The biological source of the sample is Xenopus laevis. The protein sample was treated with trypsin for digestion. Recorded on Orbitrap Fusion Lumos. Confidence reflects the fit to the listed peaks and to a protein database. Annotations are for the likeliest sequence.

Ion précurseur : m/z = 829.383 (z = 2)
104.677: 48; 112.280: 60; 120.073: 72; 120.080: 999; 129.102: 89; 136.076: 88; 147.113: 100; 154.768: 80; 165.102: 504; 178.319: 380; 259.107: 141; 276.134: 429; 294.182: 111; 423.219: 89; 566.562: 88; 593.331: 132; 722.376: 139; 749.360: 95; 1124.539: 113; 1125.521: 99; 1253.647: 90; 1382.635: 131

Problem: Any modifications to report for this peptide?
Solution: No, none.

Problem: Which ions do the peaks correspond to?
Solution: [(120.080, "immonium F"), (276.134, "b(2)"), (259.107, "b(2)-NH3"), (722.376, "y(6)"), (593.331, "y(5)"), (1382.635, "y(12)"), (1124.539, "y(10)"), (294.182, "y(2)"), (147.113, "y(1)"), (129.102, "y(1)-H2O")]

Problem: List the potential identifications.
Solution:
- FQEEDSTVEGIEFK	0.99

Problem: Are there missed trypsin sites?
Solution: None.

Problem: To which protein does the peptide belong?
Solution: Nucleoporin Nup37 (nup37.L, Q66IZ6), residues 51 to 64.

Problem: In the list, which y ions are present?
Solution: y1, y2, y5, y6, y10 and y12.